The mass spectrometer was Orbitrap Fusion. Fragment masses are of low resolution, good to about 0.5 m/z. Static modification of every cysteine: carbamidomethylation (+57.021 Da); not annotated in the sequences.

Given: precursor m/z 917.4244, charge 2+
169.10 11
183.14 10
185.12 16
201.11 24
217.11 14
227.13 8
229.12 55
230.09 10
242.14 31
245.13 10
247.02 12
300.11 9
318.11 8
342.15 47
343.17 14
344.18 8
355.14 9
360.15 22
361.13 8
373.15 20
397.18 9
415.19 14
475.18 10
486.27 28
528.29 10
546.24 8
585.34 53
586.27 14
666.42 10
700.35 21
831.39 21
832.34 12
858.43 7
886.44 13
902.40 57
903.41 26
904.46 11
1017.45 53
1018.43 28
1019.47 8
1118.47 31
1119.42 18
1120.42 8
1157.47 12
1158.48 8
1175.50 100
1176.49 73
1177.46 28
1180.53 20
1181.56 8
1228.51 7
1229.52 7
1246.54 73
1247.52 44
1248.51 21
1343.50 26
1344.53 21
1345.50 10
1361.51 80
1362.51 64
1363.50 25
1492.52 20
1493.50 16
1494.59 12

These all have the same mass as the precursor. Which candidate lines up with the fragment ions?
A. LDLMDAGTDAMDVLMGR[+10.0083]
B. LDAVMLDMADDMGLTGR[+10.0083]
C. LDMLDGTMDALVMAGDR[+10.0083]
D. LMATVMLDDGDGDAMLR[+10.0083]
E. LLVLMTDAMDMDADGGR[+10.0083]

A fits best. Matched b and y ions per candidate: 16 for A, 5 for B, 7 for C, 2 for D and 3 for E.

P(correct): 0.99
Annotation: 1175.50 = y11 | 1361.51 = y13 | 1246.54 = y12 | 1176.49 = y11 iso1 | 1362.51 = y13 iso1 | 902.40 = y8 | 229.12 = b2 | 585.34 = y5 | 1017.45 = y9 | 342.15 = b3 | 1247.52 = y12 iso1 | 1118.47 = y10 | 242.14 = y2 | 1018.43 = y9 iso1 | 486.27 = y4 | 903.41 = y8 iso1 | 201.11 = a2 | 831.39 = y7 | 700.35 = y6 | 1492.52 = y14 | 373.15 = y3 | 1119.42 = y10 iso1 | 185.12 = y1 | 1493.50 = y14 iso1 | 586.27 = y5 iso1 | 1157.47 = y11-H2O | 832.34 = y7 iso1 | 355.14 = y3-H2O | 1229.52 = y12-NH3 | 1228.51 = y12-H2O